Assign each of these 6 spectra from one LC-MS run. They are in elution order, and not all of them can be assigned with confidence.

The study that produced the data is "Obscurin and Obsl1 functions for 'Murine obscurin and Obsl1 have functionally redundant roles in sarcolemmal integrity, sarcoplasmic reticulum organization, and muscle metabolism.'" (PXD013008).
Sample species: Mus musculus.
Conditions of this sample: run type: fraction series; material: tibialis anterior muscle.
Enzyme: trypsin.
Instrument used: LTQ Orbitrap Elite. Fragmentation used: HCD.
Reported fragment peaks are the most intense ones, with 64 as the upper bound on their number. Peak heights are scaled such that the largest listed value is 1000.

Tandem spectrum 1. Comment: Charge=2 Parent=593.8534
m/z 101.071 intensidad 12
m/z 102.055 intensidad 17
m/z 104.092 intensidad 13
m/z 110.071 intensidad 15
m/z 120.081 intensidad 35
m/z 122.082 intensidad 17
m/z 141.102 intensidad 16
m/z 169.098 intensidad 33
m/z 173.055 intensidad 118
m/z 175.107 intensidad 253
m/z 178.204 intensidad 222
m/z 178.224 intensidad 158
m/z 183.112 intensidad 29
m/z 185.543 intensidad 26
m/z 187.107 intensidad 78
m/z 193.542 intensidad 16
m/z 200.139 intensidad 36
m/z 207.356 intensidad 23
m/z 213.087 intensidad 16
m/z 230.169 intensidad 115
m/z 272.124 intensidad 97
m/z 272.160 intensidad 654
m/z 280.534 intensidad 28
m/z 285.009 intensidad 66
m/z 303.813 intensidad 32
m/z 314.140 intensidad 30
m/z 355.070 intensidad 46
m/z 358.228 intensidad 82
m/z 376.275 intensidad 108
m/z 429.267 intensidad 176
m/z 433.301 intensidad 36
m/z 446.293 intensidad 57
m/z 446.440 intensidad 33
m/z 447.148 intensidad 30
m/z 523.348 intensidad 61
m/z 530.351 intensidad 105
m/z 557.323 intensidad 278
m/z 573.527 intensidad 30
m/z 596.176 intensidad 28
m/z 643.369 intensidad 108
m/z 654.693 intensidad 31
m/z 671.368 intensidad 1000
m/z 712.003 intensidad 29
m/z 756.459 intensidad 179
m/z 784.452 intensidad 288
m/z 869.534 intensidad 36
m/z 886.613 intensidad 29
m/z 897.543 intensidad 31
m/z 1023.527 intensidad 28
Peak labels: [(358.228, "b_1 +[TMT6plex]-Q"), (429.267, "b_2 +A"), (557.323, "b_3 +Q"), (671.368, "b_4 +N"), (784.452, "b_5 +I"), (643.369, "a_4"), (756.459, "a_5"), (101.071, "imm(Q)"), (230.169, "cleaved tag")]
Candidate: [TMT6plex]-QAQNIVTLA - fairly high, 90%
Error: +0.2 ppm

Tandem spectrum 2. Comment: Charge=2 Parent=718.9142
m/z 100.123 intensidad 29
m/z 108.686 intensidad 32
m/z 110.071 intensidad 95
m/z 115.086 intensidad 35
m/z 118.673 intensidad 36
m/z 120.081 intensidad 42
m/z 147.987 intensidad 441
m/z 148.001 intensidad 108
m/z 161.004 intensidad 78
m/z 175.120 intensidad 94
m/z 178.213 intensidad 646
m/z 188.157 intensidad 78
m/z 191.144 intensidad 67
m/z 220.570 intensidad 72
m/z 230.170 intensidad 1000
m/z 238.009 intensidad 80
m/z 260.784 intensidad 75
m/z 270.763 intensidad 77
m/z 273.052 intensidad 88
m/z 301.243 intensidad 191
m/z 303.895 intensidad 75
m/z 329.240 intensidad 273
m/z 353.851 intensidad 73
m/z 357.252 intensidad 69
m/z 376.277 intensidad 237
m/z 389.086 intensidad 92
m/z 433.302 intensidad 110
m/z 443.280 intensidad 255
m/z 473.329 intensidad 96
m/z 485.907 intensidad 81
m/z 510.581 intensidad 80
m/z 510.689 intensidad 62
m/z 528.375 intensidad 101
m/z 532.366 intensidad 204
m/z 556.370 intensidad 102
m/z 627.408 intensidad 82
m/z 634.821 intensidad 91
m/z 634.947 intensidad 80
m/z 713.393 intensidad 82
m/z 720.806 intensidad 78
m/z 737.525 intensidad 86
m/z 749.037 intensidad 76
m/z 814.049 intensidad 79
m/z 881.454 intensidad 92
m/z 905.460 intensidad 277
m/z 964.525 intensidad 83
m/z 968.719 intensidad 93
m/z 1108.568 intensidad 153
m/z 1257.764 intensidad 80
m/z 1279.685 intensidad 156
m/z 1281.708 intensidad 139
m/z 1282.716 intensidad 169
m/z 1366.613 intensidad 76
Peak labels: [(376.277, "y_1 +K[TMT6plex]"), (433.302, "y_2 +G"), (532.366, "y_3 +V"), (881.454, "y_6 +AM[Dioxidation]D"), (1108.568, "y_8 +NL"), (329.240, "b_1 +[TMT6plex]-V"), (443.280, "b_2 +N"), (556.370, "b_3 +L"), (627.408, "b_4 +A"), (905.460, "b_6 +M[Dioxidation]D"), (301.243, "a_1"), (528.375, "a_3"), (230.170, "cleaved tag")]
Candidate: [TMT6plex]-VNLAM[Dioxidation]DVGK[TMT6plex] - fairly high, 90%
Error: +1.9 ppm

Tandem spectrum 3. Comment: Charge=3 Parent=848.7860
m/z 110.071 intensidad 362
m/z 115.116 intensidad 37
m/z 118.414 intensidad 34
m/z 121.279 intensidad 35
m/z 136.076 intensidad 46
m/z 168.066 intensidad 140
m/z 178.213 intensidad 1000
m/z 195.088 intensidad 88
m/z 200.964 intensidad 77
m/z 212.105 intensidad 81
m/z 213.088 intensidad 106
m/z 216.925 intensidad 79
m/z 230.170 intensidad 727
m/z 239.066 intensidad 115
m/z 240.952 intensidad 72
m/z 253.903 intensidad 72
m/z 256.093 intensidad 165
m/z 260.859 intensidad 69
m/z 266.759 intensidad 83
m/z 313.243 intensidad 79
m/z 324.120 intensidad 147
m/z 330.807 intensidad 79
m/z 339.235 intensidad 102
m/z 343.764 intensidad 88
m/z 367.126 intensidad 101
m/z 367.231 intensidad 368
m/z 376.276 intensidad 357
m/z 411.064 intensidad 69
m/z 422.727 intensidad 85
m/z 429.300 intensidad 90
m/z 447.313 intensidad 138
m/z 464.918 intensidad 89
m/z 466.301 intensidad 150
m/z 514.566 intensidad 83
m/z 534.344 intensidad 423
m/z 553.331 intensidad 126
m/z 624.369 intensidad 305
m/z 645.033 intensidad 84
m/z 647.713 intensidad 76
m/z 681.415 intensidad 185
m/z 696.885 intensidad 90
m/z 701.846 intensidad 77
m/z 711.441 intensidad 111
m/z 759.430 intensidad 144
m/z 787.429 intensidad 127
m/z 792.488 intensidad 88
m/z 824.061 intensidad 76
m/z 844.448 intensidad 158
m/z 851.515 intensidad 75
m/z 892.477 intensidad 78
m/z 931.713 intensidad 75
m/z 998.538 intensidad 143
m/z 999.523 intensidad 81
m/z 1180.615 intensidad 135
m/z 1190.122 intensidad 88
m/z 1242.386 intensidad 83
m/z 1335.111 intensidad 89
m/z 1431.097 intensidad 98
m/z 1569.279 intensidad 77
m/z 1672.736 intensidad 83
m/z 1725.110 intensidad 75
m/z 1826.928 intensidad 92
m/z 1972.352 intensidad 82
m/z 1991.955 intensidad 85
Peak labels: [(792.488, "y_5"), (367.231, "b_1 +[TMT6plex]-H"), (466.301, "b_2 +V"), (553.331, "b_3 +S"), (624.369, "b_4 +A"), (787.429, "b_5 +Y"), (844.448, "b_6 +G"), (422.727, "b_6++"), (998.538, "b_8 +PG"), (1190.122, "b_19++"), (1180.615, "b_10-H2O"), (339.235, "a_1"), (212.105, "internal GPG"), (110.071, "imm(H)"), (136.076, "imm(Y)"), (230.170, "cleaved tag")]
Candidate: [TMT6plex]-HVSAYGPGLSHGM[Oxidation]VNK[TMT6plex]PATF - fairly high, 85%
Error: +0.0 ppm

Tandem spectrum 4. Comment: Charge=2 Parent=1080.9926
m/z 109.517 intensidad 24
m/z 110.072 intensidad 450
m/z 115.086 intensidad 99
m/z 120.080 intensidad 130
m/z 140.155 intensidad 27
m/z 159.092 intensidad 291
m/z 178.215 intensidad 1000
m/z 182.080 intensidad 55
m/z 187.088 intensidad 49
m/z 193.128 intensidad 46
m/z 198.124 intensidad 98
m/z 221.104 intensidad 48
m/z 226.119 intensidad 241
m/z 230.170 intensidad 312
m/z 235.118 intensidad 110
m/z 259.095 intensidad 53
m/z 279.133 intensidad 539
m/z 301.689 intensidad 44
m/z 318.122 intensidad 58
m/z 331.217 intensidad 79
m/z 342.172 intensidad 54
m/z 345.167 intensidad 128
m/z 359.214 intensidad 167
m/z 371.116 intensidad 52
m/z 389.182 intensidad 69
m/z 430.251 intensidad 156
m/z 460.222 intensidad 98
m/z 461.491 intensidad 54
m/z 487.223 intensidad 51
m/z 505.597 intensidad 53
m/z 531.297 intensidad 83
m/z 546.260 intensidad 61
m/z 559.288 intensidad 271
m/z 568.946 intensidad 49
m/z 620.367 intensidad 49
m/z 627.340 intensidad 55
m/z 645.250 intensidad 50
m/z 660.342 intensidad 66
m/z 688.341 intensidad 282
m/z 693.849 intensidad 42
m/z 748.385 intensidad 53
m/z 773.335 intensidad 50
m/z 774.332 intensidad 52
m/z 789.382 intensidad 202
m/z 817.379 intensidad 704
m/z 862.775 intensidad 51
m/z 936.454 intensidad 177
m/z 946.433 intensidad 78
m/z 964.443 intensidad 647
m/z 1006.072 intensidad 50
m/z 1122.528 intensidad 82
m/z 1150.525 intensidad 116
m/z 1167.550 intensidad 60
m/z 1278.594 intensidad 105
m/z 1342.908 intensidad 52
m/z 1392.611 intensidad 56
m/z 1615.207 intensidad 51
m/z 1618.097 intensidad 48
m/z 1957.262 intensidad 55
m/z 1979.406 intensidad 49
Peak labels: [(182.080, "y_1 +Y"), (279.133, "y_2 +P"), (359.214, "b_1 +[TMT6plex]-E"), (430.251, "b_2 +A"), (559.288, "b_3 +E"), (688.341, "b_4 +E"), (817.379, "b_5 +E"), (964.443, "b_6 +F"), (1150.525, "b_7 +W"), (1278.594, "b_8 +Q"), (1392.611, "b_9 +N"), (389.182, "y_3-H2O"), (487.223, "y_4-NH3"), (946.433, "b_6-H2O"), (331.217, "a_1"), (531.297, "a_3"), (660.342, "a_4"), (789.382, "a_5"), (936.454, "a_6"), (1122.528, "a_7"), (198.124, "internal PQ-CO"), (226.119, "internal PQ"), (235.118, "internal HP"), (110.072, "imm(H)"), (120.080, "imm(F)"), (159.092, "imm(W)"), (230.170, "cleaved tag")]
Candidate: [TMT6plex]-EAEEEFWQNQHPQPY - high, 99%
Error: -2.1 ppm

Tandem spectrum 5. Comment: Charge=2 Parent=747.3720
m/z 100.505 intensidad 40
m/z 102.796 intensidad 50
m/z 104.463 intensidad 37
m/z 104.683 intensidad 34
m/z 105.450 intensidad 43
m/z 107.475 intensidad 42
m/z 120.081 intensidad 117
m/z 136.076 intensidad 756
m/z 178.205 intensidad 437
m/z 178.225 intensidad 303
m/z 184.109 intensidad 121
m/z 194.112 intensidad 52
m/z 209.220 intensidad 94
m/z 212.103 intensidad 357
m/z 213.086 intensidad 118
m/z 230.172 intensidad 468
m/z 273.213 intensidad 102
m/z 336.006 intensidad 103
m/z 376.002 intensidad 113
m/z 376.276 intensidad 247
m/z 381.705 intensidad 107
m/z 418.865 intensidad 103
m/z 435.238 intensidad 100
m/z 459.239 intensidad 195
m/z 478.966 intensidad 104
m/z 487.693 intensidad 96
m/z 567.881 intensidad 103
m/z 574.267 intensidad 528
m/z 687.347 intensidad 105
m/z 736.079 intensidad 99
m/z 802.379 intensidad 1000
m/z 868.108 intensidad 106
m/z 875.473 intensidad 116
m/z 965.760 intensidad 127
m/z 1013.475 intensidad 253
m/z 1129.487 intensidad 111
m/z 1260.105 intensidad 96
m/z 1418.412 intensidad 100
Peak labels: [(459.239, "b_3 +[TMT6plex]-GGD"), (574.267, "b_4 +D"), (687.347, "b_5 +L"), (802.379, "b_6 +D"), (1013.475, "b_8 +PN"), (184.109, "internal PN-CO"), (212.103, "internal PN"), (213.086, "internal DP"), (136.076, "imm(Y)"), (230.172, "cleaved tag")]
Candidate: [TMT6plex]-GGDDLDPNYVLS - low, 55%

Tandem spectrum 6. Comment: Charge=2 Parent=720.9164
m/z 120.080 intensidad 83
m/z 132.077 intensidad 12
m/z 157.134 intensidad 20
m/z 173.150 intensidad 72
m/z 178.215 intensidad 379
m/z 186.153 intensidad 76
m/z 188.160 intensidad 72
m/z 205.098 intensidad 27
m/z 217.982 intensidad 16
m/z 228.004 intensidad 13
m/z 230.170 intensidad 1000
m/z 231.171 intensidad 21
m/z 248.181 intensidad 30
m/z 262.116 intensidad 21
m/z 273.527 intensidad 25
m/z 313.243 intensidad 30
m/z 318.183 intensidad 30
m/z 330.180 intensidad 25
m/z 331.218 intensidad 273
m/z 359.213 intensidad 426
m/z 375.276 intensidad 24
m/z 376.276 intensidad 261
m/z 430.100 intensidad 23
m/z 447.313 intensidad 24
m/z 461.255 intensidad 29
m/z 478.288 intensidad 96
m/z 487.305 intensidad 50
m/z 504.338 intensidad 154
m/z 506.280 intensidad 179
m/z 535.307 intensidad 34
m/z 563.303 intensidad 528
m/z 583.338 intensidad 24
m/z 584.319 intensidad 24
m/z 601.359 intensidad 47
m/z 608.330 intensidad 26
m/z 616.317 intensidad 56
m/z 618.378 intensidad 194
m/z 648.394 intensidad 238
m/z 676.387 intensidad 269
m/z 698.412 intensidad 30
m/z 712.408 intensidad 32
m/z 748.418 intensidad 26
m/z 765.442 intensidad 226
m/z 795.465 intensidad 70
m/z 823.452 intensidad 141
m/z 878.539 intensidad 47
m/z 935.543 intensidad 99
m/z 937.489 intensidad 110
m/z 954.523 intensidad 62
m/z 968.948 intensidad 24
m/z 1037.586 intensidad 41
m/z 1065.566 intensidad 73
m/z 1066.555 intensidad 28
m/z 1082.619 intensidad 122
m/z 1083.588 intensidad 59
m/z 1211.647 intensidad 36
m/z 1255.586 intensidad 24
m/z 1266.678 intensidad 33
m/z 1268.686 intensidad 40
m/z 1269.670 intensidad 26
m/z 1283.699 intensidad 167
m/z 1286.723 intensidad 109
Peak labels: [(376.276, "y_1 +K[TMT6plex]"), (504.338, "y_2 +Q"), (618.378, "y_3 +N"), (765.442, "y_4 +F"), (878.539, "y_5 +I"), (935.543, "y_6 +G"), (1082.619, "y_7 +F"), (359.213, "b_1 +[TMT6plex]-E"), (506.280, "b_2 +F"), (563.303, "b_3 +G"), (676.387, "b_4 +I"), (823.452, "b_5 +F"), (937.489, "b_6 +N"), (1065.566, "b_7 +Q"), (487.305, "y_2-NH3"), (601.359, "y_3-NH3"), (748.418, "y_4-NH3"), (331.218, "a_1"), (478.288, "a_2"), (535.307, "a_3"), (648.394, "a_4"), (795.465, "a_5"), (712.408, "precursor-NH3++"), (205.098, "internal FG"), (318.183, "internal FGI"), (120.080, "imm(F)"), (230.170, "cleaved tag")]
Candidate: [TMT6plex]-EFGIFNQK[TMT6plex] - high, 99%
Error: +0.3 ppm